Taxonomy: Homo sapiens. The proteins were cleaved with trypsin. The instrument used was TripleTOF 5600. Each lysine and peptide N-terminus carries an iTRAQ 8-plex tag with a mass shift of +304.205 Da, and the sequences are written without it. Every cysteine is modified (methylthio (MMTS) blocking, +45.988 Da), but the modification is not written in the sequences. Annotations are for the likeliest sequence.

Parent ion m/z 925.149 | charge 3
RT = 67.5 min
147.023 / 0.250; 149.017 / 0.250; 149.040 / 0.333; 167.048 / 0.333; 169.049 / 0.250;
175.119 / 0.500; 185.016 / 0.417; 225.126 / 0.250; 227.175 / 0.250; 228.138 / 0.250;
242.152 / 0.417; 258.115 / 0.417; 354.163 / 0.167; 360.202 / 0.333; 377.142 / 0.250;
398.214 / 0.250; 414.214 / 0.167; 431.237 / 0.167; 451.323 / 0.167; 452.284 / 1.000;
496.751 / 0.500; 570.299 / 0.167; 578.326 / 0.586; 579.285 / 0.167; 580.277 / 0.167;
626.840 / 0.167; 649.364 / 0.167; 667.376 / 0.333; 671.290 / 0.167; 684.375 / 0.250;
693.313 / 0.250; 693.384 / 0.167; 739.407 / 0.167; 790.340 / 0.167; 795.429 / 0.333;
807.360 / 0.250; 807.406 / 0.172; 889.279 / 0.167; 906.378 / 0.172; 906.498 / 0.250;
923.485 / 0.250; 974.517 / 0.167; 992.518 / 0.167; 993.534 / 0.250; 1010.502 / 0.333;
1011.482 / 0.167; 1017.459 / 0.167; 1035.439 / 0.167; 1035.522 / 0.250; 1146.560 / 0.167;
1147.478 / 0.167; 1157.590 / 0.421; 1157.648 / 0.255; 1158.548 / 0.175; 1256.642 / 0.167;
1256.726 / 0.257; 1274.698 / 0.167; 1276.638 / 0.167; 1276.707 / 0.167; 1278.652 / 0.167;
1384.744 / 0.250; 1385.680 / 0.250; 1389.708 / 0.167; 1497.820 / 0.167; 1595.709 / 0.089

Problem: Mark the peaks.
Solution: y1 (175.119), y3 (360.202), y4-NH3 (414.214), y4 (431.237), b1 (452.284), b3-H2O (649.364), b3 (667.376), y7-NH3 (790.340), b4 (795.429), y7 (807.360), b5 (923.485), b6-H2O (992.518), b6 (1010.502), y9-H2O (1017.459), b7 (1157.590), b8 (1256.642), y11 (1276.638), b9 (1384.744), y12 (1389.708), b10 (1497.820)

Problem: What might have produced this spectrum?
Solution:
1. FSQQQSFVQILQEVNDFAGQR	99%

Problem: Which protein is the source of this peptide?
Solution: Cdc42-interacting protein 4 (TRIP10, Q15642), residues 67 to 87.